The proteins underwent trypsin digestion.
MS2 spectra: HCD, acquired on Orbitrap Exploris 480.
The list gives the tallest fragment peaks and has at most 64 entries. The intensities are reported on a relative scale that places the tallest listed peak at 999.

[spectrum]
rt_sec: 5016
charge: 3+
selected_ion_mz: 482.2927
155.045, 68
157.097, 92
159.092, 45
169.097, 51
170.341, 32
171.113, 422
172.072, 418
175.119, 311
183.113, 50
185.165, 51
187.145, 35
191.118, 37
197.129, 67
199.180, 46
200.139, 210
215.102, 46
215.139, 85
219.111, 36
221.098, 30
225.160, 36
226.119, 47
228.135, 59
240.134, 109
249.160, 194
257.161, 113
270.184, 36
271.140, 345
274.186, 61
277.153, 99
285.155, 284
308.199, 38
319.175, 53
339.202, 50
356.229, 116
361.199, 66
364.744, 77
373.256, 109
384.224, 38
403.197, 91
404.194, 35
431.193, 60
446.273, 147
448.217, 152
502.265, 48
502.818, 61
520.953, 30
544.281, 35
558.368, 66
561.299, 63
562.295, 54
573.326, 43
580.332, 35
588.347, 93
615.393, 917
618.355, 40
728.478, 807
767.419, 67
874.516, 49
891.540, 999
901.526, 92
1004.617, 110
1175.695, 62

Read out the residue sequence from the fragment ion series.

For precursor m/z 482.2927 and charge 3+: neutral mass 1443.856 Da.

The y series goes from the C-terminus, and its starting value is water plus a proton (19.018):
y1 175.119: +156.101 = R
y2 274.186: +99.067 = V
y3 373.256: +99.070 = V
y4 558.368: +185.112 = K(+57.02)
y5 615.393: +57.025 = G
y6 728.478: +113.085 = L/I
y7 891.540: +163.062 = Y
y8 1004.617: +113.077 = L/I
y10 1175.695: +171.078 = a gap that fits G + N (order open)
MH+ exceeds the last y ion by 269.17, corresponding to a gap that fits L/I + R (order open)

b ions, from the N-terminus, starting at a proton (1.007):
b2 171.113: +170.106 = a gap that fits A + V, or G + L/I (order open)
b3 270.184: +99.071 = V

Sequence with mass gaps: (170.106 Da)V(171.078 Da)LYLGK(cam)VVR. L is written for L/I.

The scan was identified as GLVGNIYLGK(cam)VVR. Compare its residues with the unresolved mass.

- GL: calculated 170.106, observed 170.106
- GN: calculated 171.064, observed 171.078
Total: 1443.856 Da calculated, 1443.856 Da from the precursor.

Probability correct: 90%
Marked peaks:
* 175.119 = y1
* 274.186 = y2
* 373.256 = y3
* 558.368 = y4
* 615.393 = y5
* 308.199 = y5++
* 728.478 = y6
* 364.744 = y6++
* 891.540 = y7
* 446.273 = y7++
* 1004.617 = y8
* 502.818 = y8++
* 1175.695 = y10
* 588.347 = y10++
* 171.113 = b2
* 270.184 = b3
* 257.161 = y2-NH3
* 356.229 = y3-NH3
* 874.516 = y7-NH3
* 157.097 = internal VG
* 172.072 = internal GN
* 200.139 = internal NI-CO
* 228.135 = internal NI
* 249.160 = internal IY-CO
* 271.140 = internal VGN
* 277.153 = internal IY
* 285.155 = internal GNI
* 384.224 = internal LVGN
* 448.217 = internal GNIY